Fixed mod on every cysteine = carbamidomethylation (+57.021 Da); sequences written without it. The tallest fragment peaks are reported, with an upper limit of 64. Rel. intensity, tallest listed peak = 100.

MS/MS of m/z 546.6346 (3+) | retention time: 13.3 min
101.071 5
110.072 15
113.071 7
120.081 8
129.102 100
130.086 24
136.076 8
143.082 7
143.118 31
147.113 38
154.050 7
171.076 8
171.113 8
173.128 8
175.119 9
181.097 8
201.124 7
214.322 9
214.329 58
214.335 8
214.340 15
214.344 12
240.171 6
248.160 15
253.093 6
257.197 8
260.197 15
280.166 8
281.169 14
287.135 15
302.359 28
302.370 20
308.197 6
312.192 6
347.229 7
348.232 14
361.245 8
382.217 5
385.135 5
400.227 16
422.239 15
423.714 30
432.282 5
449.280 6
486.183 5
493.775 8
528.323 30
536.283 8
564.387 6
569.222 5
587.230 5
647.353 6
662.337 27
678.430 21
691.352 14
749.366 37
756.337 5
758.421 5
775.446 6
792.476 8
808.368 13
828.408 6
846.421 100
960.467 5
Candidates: {"KKPPINNPSDDATIK": 0.99}
Chemical formula: C71H120N20O24; Monoisotopic mass: 1636.8784 Da; Mass error: +2.2 ppm; Share of listed intensity explained: 52%; Cleavages seen: 10 of 14; Residues the ladder does not order: P3-I5
Assigned peaks:
101.071 5 unknown
110.072 15 unknown
113.071 7 unknown
120.081 8 unknown
129.102 100 b2^2+
130.086 24 y1-17
136.076 8 unknown
143.082 7 unknown
143.118 31 unknown
147.113 38 y1
154.050 7 unknown
171.076 8 unknown
171.113 8 unknown
173.128 8 unknown
175.119 9 unknown
181.097 8 unknown
201.124 7 unknown
214.322 9 unknown
214.329 58 unknown
214.335 8 unknown
214.340 15 unknown
214.344 12 unknown
240.171 6 b2-17
248.160 15 unknown
253.093 6 unknown
257.197 8 b2
260.197 15 y2
280.166 8 unknown
281.169 14 unknown
287.135 15 unknown
302.359 28 unknown
302.370 20 unknown
308.197 6 int(PPI)
312.192 6 unknown
347.229 7 unknown
348.232 14 unknown
361.245 8 y3
382.217 5 unknown
385.135 5 unknown
400.227 16 unknown
422.239 15 int(PPIN)
423.714 30 y8^2+
432.282 5 y4
449.280 6 unknown
486.183 5 int(PSDDA)
493.775 8 unknown
528.323 30 unknown
536.283 8 int(PPINN)
564.387 6 b5
569.222 5 unknown
587.230 5 int(PSDDAT)
647.353 6 unknown
662.337 27 y6
678.430 21 b6
691.352 14 y13^2+
749.366 37 y7
756.337 5 unknown
758.421 5 unknown
775.446 6 b7-17
792.476 8 b7
808.368 13 unknown
828.408 6 y8-18
846.421 100 y8
960.467 5 y9

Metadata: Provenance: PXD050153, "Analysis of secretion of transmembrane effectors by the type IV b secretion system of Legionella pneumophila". In terms of species, the sample is from Legionella pneumophila. Sucrose gradient membrane fractionation into 12 fractions, optional 8 M urea extraction, SDS-PAGE, in-gel trypsin/chymotrypsin digestion; Easy-nLC 1200 reversed phase 57 or 87 min gradient, Q Exactive HF data-dependent HCD. The peptides come from proteins digested with trypsin. Fragmentation = HCD.